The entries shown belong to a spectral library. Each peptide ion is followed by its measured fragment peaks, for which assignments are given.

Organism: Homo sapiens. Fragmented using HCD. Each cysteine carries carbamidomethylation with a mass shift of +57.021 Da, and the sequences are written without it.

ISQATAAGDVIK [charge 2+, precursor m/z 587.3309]
  101.0718 / 84% (imm. Q)
  105.0665 / 20%
  110.0721 / 31%
  120.0665 / 14%
  120.0814 / 17%
  129.1029 / 54% (y(1)-H2O)
  130.0869 / 41% (y(1)-NH3)
  136.0763 / 18%
  143.1183 / 14%
  147.1133 / 78% (y(1))
  155.0820 / 17%
  173.1292 / 51% (a(2))
  181.0616 / 13%
  183.1129 / 16% (b(2)-H2O)
  185.1655 / 21%
  187.1447 / 15%
  200.1037 / 18% (AAG internal)
  201.1241 / 39% (b(2))
  212.1039 / 83%
  215.1400 / 18%
  216.0986 / 56%
  219.1347 / 14%
  226.1196 / 22%
  253.0936 / 14%
  260.1976 / 29% (y(2))
  266.1506 / 26%
  283.1767 / 16%
  284.1252 / 14%
  287.1356 / 28% (SQA internal)
  311.1722 / 58% (b(3)-H2O)
  315.1303 / 13% (AAGD internal)
  315.1685 / 13% (ATAA internal)
  343.1630 / 14% (AGDV internal)
  355.1622 / 14%
  359.2668 / 22% (y(3))
  365.6623 / 21%
  370.1719 / 12%
  372.2262 / 29%
  422.2045 / 13%
  422.6845 / 34%
  430.2326 / 18%
  465.1729 / 36%
  472.2184 / 20%
  478.2661 / 48% (y(10)-H2O++)
  479.2157 / 19%
  515.2474 / 13%
  531.3152 / 52% (y(5))
  566.6371 / 22%
  566.9731 / 13%
  578.2573 / 53%
  602.3544 / 59% (y(6))
  633.2615 / 32%
  673.3904 / 64% (y(7))
  718.3587 / 14%
  746.3480 / 82%
  755.4464 / 20%
  774.4389 / 100% (y(8))
  827.4683 / 15% (y(9)-H2O)
  844.3627 / 23%
  845.4778 / 91% (y(9))
  956.5106 / 16% (y(10)-NH3)
  957.4435 / 65%
  961.4977 / 18%
  1060.5631 / 26% (y(11))
Estimated confidence: firm, 99%

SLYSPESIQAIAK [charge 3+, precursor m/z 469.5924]
  101.0718 / 5% (imm. Q)
  102.0557 / 12% (imm. E)
  120.0814 / 9%
  128.1078 / 4%
  129.1029 / 21% (y(1)-H2O)
  130.0869 / 13% (y(1)-NH3)
  136.0763 / 34% (imm. Y)
  143.1178 / 4%
  147.1134 / 25% (y(1))
  157.0978 / 3% (SP-CO internal)
  157.1345 / 5% (AI-CO internal)
  167.1553 / 5%
  173.1292 / 100% (a(2))
  178.0870 / 5%
  182.0940 / 4%
  185.0930 / 7% (SP internal)
  185.1293 / 4% (AI internal)
  185.1654 / 3%
  195.1495 / 4%
  199.1086 / 8% (PE-CO internal)
  200.1029 / 7% (QA internal)
  200.1404 / 5% (y(2)-H2O)
  201.1243 / 29% (b(2))
  211.1814 / 10%
  218.1509 / 28% (y(2))
  223.1088 / 10% (YS-CO internal)
  227.1033 / 18% (PE internal)
  242.1510 / 4% (IQ internal)
  244.0940 / 11%
  244.1669 / 4%
  249.1600 / 3%
  251.1038 / 10% (YS internal)
  256.6628 / 4%
  260.6430 / 4%
  296.1252 / 12% (SPE-H2O internal)
  296.1611 / 5%
  313.1881 / 12% (IQA internal)
  314.1357 / 12% (SPE internal)
  329.1842 / 5% (SIQ internal)
  331.2347 / 9% (y(3))
  346.1778 / 3% (b(3)-H2O)
  357.1772 / 4%
  364.1877 / 8% (b(3))
  382.2103 / 3%
  383.1577 / 3%
  384.2254 / 3% (QAIA internal)
  400.2198 / 7% (SIQA internal)
  402.2730 / 19% (y(4))
  409.2093 / 3%
  433.2093 / 5% (b(4)-H2O)
  451.2199 / 9% (b(4))
  478.7759 / 15% (y(9)++)
  512.3204 / 5%
  513.3075 / 19% (y(5)-NH3)
  530.3322 / 25% (y(5))
  634.3198 / 3%
  643.4172 / 6% (y(6))
  698.3204 / 3%
  713.4198 / 3% (y(7)-NH3)
  714.4228 / 5%
  730.4479 / 16% (y(7))
  746.3387 / 3% (b(7)-H2O)
  859.4889 / 5% (y(8))
  956.5498 / 4% (y(9))
Estimated confidence: firm, 99%

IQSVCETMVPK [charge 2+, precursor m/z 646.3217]
  101.0714 / 7% (imm. Q)
  104.0534 / 7% (imm. M)
  110.0717 / 9%
  120.0811 / 19%
  129.1024 / 41% (y(1)-H2O)
  130.0864 / 15% (y(1)-NH3)
  131.1181 / 53%
  133.0431 / 6% (imm. C(cam))
  136.0758 / 36%
  147.1128 / 31% (y(1))
  173.1286 / 16%
  175.1190 / 17%
  201.1234 / 8%
  208.0970 / 12%
  214.1549 / 8% (a(2))
  215.1392 / 15%
  216.0981 / 9% (QS internal)
  225.1234 / 30% (b(2)-NH3)
  226.1549 / 13% (y(2)-H2O)
  235.1441 / 12%
  242.1499 / 61% (b(2))
  243.1341 / 15%
  244.1657 / 100% (y(2))
  262.1395 / 14%
  263.1393 / 7%
  290.0806 / 9% (CE internal)
  311.1714 / 19% (b(3)-H2O)
  312.1555 / 11% (b(3)-NH3)
  316.1317 / 6%
  329.1818 / 16% (b(3))
  330.1659 / 8%
  343.2340 / 15% (y(3))
  373.1187 / 7% (CET-H2O internal)
  373.2090 / 9%
  385.2203 / 7%
  391.1278 / 12% (CET internal)
  504.1586 / 7%
  522.1688 / 11% (CETM internal)
  559.2187 / 14%
  575.3210 / 10% (y(5))
  577.2275 / 10%
  580.7753 / 19% (y(10)-H2O++)
  586.2613 / 8%
  621.2370 / 20%
  635.3012 / 7%
  662.3430 / 9%
  672.2476 / 13%
  690.2587 / 23%
  704.3647 / 9% (y(6))
  706.3383 / 14%
  708.2684 / 14%
  734.3472 / 13%
  789.3260 / 13%
  807.3331 / 9%
  847.4284 / 23%
  864.3952 / 36% (y(7))
  897.4086 / 7%
  898.4123 / 10%
  963.4631 / 14% (y(8))
  1001.4600 / 7%
  1047.5465 / 13%
  1050.4952 / 77% (y(9))
  1144.4802 / 8%
  1161.5284 / 9% (y(10)-NH3)
Estimated confidence: firm, 99%

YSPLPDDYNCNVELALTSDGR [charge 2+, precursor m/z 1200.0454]
  115.0871 / 2%
  120.0811 / 5%
  136.0758 / 6% (imm. Y)
  175.1190 / 4% (y(1))
  183.1496 / 30% (PL-CO internal)
  185.0924 / 2% (SP internal)
  211.1444 / 17% (PL internal)
  213.0871 / 2% (PD internal)
  223.1077 / 4% (a(2))
  232.1297 / 2%
  232.1407 / 33% (y(2))
  233.1651 / 2%
  251.1027 / 6% (b(2))
  280.1656 / 2% (SPL-H2O internal)
  298.1765 / 9% (SPL internal)
  319.1660 / 5%
  328.1147 / 9% (PDD internal)
  330.1452 / 37% (b(3)-H2O)
  347.1679 / 6% (y(3))
  348.1558 / 11% (b(3))
  423.2245 / 4% (PLPD internal)
  433.2451 / 23% (a(4))
  434.2002 / 20% (y(4))
  443.2289 / 2% (b(4)-H2O)
  461.2408 / 15% (b(4))
  491.1775 / 5% (PDDY internal)
  535.2479 / 38% (y(5))
  538.2507 / 7% (PLPDD internal)
  605.2194 / 4% (PDDYN internal)
  648.3316 / 27% (y(6))
  701.3121 / 2% (PLPDDY internal)
  719.3694 / 30% (y(7))
  765.2567 / 2% (PDDYNC internal)
  788.3480 / 2% (b(7))
  832.4532 / 21% (y(8))
  951.4119 / 2% (b(8))
  952.4102 / 2%
  960.9212 / 5% (y(17)-H2O++)
  961.3340 / 2%
  961.4987 / 27% (y(9))
  961.9221 / 7%
  969.9298 / 100% (y(17)++)
  978.3618 / 4%
  1026.4697 / 4% (y(18)++)
  1060.5634 / 6% (y(10))
  1066.4821 / 4% (y(19)-NH3++)
  1066.9855 / 7% (y(19)-NH3++ isotope)
  1074.9988 / 57% (y(19)++)
  1107.4003 / 2%
  1118.5118 / 8% (y(20)++)
  1174.6117 / 9% (y(11))
  1191.5333 / 4% (parent-NH3++)
  1220.4866 / 2%
  1334.6377 / 13% (y(12))
  1336.6357 / 2%
  1404.5957 / 3%
  1439.5840 / 2%
  1448.6862 / 13% (y(13))
  1611.7322 / 6% (y(14))
  1612.7439 / 6% (y(14) isotope)
  1726.7581 / 5% (y(15))
  1841.7798 / 2%
  1938.8557 / 25% (y(17))
  1941.8296 / 4%
Estimated confidence: firm, 99%

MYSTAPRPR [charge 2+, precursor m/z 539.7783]
  112.0873 / 3% (imm. R-NH3)
  120.0810 / 11%
  136.0758 / 21% (imm. Y)
  148.0757 / 3%
  171.0767 / 4%
  175.1190 / 10% (y(1))
  212.1388 / 4%
  222.0947 / 23%
  233.1647 / 6%
  237.1340 / 3%
  242.1129 / 3%
  250.1191 / 3%
  251.1022 / 4% (YS internal)
  254.1618 / 6% (y(2)-H2O)
  255.1444 / 5% (y(2)-NH3)
  263.1666 / 10% (y(4)++)
  267.1160 / 100% (a(2))
  269.1122 / 3%
  272.1717 / 18% (y(2))
  284.0092 / 8%
  295.1112 / 27% (b(2))
  298.6857 / 7% (y(5)++)
  334.1391 / 4%
  339.2103 / 6%
  349.2078 / 8% (y(6)++)
  364.1315 / 5% (b(3)-H2O)
  369.2225 / 6%
  382.1442 / 7% (b(3))
  392.7246 / 20% (y(7)++)
  447.1697 / 4%
  465.1830 / 5% (b(4)-H2O)
  465.2946 / 3%
  474.2569 / 33% (y(8)++)
  479.9661 / 3%
  483.3028 / 4%
  491.2734 / 3%
  496.9949 / 4%
  508.2985 / 33% (y(4)-NH3)
  517.7663 / 9%
  521.7656 / 5%
  522.2659 / 5%
  525.3264 / 32% (y(4))
  530.7717 / 21% (parent-H2O++)
  579.3359 / 16% (y(5)-NH3)
  596.3635 / 13% (y(5))
  621.3091 / 3%
  628.3414 / 10%
  678.3323 / 7%
  680.3839 / 15% (y(6)-NH3)
  697.4090 / 16% (y(6))
  724.4082 / 7%
  742.4196 / 11%
  750.3947 / 3%
  766.4337 / 5% (y(7)-H2O)
  767.4160 / 45% (y(7)-NH3)
  784.4420 / 53% (y(7))
  791.4080 / 3%
  807.3818 / 7% (b(7))
  887.4622 / 3%
  904.4366 / 4% (b(8))
  905.4769 / 5%
  922.4478 / 10%
  930.4801 / 15% (y(8)-NH3)
  947.5078 / 13% (y(8))
Estimated confidence: firm, 99%